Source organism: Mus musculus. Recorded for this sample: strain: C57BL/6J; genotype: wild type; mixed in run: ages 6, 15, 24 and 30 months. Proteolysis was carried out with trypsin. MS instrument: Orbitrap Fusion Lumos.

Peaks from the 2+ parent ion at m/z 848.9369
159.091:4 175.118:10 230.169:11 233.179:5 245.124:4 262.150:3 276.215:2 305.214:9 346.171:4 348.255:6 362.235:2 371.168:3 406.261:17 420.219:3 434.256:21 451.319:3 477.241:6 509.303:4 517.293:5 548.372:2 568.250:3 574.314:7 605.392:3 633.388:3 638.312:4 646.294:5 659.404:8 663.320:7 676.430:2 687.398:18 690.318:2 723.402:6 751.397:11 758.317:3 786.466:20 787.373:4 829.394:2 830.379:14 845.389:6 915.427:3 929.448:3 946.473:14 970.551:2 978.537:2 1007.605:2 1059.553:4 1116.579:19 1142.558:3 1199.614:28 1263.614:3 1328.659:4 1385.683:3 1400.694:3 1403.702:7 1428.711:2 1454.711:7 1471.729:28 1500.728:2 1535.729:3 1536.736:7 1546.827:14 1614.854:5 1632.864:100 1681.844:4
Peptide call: (tmtpro)-EM(ox)GIVPSWGGTSR (secure, 99%)
Precursor mass error: +1.0 ppm
Bonds covered: 9 of 12
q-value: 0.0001
Peak labels: 159.091 imm(W), 175.118 y1, 245.124 y2-NH3, 262.150 y2, 305.214 whole tag, 346.171 y3-NH3, 371.168 internal PSW, 406.261 a1, 420.219 y4, 434.256 b1, 477.241 y5, 517.293 b2-CH4SO, 574.314 b3-CH4SO, 638.312 b3, 646.294 y6-NH3, 663.320 y6, 687.398 b4-CH4SO, 723.402 a4, 751.397 b4, 786.466 b5-CH4SO, 829.394 y8-H2O, 830.379 y8-NH3, 929.448 y9-NH3, 946.473 y9, 970.551 b7-CH4SO, 1059.553 y10, 1116.579 y11, 1199.614 y12-CH4SO, 1263.614 y12